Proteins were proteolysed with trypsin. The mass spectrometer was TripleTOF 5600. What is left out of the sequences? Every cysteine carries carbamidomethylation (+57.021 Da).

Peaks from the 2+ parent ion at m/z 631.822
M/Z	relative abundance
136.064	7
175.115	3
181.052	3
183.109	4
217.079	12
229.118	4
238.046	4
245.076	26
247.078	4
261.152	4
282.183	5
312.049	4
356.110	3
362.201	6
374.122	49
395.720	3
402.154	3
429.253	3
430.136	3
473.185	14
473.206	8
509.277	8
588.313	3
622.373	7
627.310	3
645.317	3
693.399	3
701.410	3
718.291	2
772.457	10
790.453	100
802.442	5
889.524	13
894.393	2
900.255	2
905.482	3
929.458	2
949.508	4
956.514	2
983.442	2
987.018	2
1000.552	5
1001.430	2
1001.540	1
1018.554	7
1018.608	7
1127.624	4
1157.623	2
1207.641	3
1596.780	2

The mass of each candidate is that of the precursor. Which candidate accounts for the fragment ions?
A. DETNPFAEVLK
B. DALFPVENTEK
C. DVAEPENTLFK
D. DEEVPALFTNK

D; DEEVPALFTNK. Compare the matched b and y ions: 2 for A, 0 for B, 0 for C and 11 for D.

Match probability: 99%
Assigned peaks: 790.453 y7, 374.122 b3, 245.076 b2, 473.185 b4, 889.524 y8, 217.079 a2, 509.277 y4, 1018.554 y9, 362.201 y3, 1000.552 y9-H2O, 282.183 internal PAL, 229.118 internal EV, 261.152 y2, 356.110 b3-H2O, 395.720 y7++, 693.399 y6, 1001.540 y9-NH3